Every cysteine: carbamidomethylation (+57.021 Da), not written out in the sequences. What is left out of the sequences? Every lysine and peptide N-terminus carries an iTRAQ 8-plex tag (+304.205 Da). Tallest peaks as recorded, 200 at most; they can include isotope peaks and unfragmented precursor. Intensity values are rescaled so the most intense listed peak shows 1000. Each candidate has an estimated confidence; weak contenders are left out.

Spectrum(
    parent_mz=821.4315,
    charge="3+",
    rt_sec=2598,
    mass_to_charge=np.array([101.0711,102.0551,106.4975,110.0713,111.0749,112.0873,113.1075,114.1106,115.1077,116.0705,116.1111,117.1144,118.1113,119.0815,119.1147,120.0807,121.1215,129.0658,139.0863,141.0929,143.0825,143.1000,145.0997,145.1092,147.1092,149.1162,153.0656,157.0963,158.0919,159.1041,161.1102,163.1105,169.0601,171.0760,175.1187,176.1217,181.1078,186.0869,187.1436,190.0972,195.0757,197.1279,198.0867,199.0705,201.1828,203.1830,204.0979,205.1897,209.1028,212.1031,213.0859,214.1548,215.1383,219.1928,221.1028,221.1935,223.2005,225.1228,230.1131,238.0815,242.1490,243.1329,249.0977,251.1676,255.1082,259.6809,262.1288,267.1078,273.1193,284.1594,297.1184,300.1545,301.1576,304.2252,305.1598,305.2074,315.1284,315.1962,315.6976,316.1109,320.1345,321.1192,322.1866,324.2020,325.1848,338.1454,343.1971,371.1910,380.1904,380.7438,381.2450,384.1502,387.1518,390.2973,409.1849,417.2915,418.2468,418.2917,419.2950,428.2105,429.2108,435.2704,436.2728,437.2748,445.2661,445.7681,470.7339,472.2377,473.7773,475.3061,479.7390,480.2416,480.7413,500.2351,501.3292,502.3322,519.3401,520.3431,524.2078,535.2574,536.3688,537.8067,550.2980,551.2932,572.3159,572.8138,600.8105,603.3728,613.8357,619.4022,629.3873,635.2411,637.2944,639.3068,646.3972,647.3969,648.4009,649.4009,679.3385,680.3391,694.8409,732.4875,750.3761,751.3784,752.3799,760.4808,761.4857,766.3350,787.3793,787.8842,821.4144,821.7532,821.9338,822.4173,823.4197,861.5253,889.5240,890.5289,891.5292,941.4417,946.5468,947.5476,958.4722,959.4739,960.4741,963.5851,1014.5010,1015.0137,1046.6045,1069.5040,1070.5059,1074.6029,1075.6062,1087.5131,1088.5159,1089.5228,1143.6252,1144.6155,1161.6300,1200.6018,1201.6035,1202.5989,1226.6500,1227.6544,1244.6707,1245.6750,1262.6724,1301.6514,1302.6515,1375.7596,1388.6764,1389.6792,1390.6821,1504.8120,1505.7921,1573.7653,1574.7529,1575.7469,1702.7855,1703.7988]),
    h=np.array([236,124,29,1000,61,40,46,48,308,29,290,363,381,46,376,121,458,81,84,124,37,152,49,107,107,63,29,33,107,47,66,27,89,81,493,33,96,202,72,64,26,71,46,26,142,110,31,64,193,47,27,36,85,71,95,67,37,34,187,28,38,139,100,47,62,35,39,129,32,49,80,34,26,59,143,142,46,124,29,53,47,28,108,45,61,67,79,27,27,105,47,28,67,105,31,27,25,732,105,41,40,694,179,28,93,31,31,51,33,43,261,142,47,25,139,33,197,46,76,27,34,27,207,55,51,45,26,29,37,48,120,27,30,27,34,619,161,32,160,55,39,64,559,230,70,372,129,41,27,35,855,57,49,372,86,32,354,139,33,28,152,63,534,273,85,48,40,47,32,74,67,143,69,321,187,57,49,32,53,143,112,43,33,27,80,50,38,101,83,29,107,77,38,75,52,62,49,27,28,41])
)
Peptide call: LTQLEGQSTLEHAAEDIFR (confidence 0.99)
PTMs: only the fixed ones
Precursor error: -1.2 ppm
Matched intensity: 75%
Backbone bonds with an ion: 17 of 18
Protein: Transaldolase (tal, B0JSK1)
Position in protein: 322-340
Taxon: Microcystis aeruginosa
Order not fixed by the main ion series: H12-A13
Identified fragments: 101.0711: Imm-Q; 102.0551: Imm-E; 110.0713: Imm-H; 111.0749: Imm-H 13C; 112.0873: Imm-R-NH3; 113.1075: reporter ion; 114.1106: reporter ion; 115.1077: reporter ion; 116.1111: reporter ion; 117.1144: reporter ion; 118.1113: reporter ion; 119.1147: reporter ion; 121.1215: reporter ion; 143.0825: int. AA; 158.0919: y1-NH3+; 175.1187: y1+; 176.1217: y1+ 13C; 181.1078: int. HA-CO; 186.0869: int. GQ; 187.1436: int. TL-CO; 197.1279: int. TL-H2O; 209.1028: int. HA; 212.1031: int. TQ-H2O; 214.1548: int. QL-CO; 215.1383: int. TL; 225.1228: int. LE-H2O; 230.1131: int. TQ; 242.1490: int. QL; 243.1329: int. LE; 249.0977: int. EH-H2O; 255.1082: int. GQS-H2O; 267.1078: int. EH; 273.1193: int. GQS; 297.1184: int. EGQ-H2O; 300.1545: int. LEG; 305.1598: y2-NH3+; 315.1284: int. EGQ; 316.1109: int. AED; 320.1345: int. EHA-H2O; 322.1866: y2+; 325.1848: int. TQL-H2O; 338.1454: int. EHA; 343.1971: int. TQL; 371.1910: int. QLE; 380.1904: int. LEH; 387.1518: int. AAED; 390.2973: a1+; 409.1849: int. EHAA; 418.2468: y3-NH3+; 418.2917: b1+; 419.2950: b1+ 13C; 428.2105: int. QLEG; 435.2704: y3+; 436.2728: y3+ 13C; 437.2748: y3+ 13C2; 470.7339: y8-H2O++; 472.2377: int. TQLE; 479.7390: y8++; 480.2416: y8++ 13C; 480.7413: y8++ 13C2; 501.3292: b2-H2O+; 502.3322: b2-H2O+ 13C; 519.3401: b2+; 520.3431: b2+ 13C; 535.2574: y9-H2O++; 550.2980: y4+; 600.8105: y10++; 619.4022: a3+; 629.3873: b3-H2O+; 647.3969: b3+; 648.4009: b3+ 13C; 649.4009: b3+ 13C2; 679.3385: y5+; 680.3391: y5+ 13C; 694.8409: y12++; 732.4875: a4+; 750.3761: y6+; 751.3784: y6+ 13C; 752.3799: y6+ 13C2; 760.4808: b4+; 761.4857: b4+ 13C; 787.3793: y14++; 787.8842: y14++ 13C; 889.5240: b5+; 890.5289: b5+ 13C; 891.5292: b5+ 13C2; 941.4417: y8-NH3+; 946.5468: b6+; 947.5476: b6+ 13C; 958.4722: y8+; 959.4739: y8+ 13C; 960.4741: y8+ 13C2; 1014.5010: b16++; 1046.6045: a7+; 1069.5040: y9-H2O+; 1070.5059: y9-H2O+ 13C; 1074.6029: b7+; 1075.6062: b7+ 13C; 1087.5131: y9+; 1088.5159: y9+ 13C; 1089.5228: y9+ 13C2; 1143.6252: b8-H2O+; 1161.6300: b8+; 1200.6018: y10+; 1201.6035: y10+ 13C; 1202.5989: y10+ 13C2; 1244.6707: b9-H2O+; 1245.6750: b9-H2O+ 13C; 1262.6724: b9+; 1301.6514: y11+; 1302.6515: y11+ 13C; 1375.7596: b10+; 1388.6764: y12+; 1389.6792: y12+ 13C; 1390.6821: y12+ 13C2; 1504.8120: b11+; 1573.7653: y14+; 1702.7855: y15+; 1703.7988: y15+ 13C

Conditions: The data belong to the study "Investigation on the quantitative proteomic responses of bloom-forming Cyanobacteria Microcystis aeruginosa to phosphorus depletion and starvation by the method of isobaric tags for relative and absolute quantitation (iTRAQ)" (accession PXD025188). Derived from Microcystis aeruginosa. Conditions of this sample: strain: FACHB-905; material: cells; medium: BG-11 with varied phosphorus; time: 7 days; mixed conditions: phosphorus 5.4 mg/L (2 replicates), 0.054 mg/L (3 replicates), 0 mg/L (3 replicates); fraction: SCX fraction 10. The protein sample was treated with trypsin for digestion. Acquisition details: instrument Q Exactive HF, fragmentation HCD.